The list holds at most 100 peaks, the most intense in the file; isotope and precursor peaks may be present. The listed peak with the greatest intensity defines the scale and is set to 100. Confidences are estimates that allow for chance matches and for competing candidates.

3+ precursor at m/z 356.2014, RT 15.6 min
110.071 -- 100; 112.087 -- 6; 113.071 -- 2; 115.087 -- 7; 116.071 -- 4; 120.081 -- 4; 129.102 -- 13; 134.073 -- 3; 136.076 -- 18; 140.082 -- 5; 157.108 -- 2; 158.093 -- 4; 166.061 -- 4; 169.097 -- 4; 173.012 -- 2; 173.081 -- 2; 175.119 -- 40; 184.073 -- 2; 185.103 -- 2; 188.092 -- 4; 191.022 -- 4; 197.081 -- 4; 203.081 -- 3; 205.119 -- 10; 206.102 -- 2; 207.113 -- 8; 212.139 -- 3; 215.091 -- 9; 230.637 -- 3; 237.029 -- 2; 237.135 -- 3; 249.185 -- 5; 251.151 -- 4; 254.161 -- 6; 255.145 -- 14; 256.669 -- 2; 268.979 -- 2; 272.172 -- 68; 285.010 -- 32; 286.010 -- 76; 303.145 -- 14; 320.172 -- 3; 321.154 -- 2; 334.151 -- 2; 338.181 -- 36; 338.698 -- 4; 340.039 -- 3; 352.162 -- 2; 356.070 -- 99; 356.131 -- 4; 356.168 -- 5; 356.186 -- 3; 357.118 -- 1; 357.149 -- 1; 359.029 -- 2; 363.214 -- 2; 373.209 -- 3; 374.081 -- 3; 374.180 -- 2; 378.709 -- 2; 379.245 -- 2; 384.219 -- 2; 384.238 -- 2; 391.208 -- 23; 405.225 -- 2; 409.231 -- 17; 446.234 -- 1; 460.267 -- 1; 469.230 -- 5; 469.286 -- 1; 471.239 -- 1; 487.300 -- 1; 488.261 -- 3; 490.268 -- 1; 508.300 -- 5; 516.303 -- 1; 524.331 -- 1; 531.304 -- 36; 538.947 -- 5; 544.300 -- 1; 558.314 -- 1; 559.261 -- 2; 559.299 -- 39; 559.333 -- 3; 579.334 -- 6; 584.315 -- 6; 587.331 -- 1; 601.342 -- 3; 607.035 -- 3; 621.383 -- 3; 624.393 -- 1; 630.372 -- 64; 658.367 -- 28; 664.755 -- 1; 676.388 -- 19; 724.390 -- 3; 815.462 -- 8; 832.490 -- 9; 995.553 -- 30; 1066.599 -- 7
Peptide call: AYRPAVHPR (0.99)
Modified residues: none | Chemical formula: C48H75N17O11 | Calculated mass: 1065.5832 Da | Mass error: -0.8 ppm | Share of listed intensity explained: 57% | Backbone bonds with an ion: 8 of 8 | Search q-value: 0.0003 | Protein: Chloride intracellular channel protein 3 (CLIC3, O95833) | Protein positions: 228-236 | Taxon: Homo sapiens | Observed mass: 1065.582 Da
Fragment ions: imm. H = 110.071 | imm. R-NH3 = 112.087 | imm. Y = 136.076 | y1-H2O = 157.108 | y1-NH3 = 158.093 | internal PA = 169.097 | y1 = 175.119 | y3 2+ = 205.119 | a2 = 207.113 | internal VH = 237.135 | y2-H2O = 254.161 | y2-NH3 = 255.145 | y2 = 272.172 | internal YR = 320.172 | y6 2+ = 338.698 | a3 = 363.214 | b3-NH3 = 374.180 | b3 = 391.208 | internal PAVH = 405.225 | y3 = 409.231 | a4 = 460.267 | b4-NH3 = 471.239 | b4 = 488.261 | y4 = 508.300 | a5 = 531.304 | b5 = 559.299 | y5 = 579.334 | a6 = 630.372 | b6 = 658.367 | y6 = 676.388 | y7-NH3 = 815.462 | y7 = 832.490 | y8 = 995.553

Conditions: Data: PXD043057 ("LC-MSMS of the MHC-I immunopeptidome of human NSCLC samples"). The sample was sourced from Homo sapiens. The sample: material: lung tumor tissue; clinical group: non-small cell lung carcinoma; extract: MHC class I immunoprecipitation (W6/32), eluted peptides. Protease: none. The spectra were recorded on orbitrap.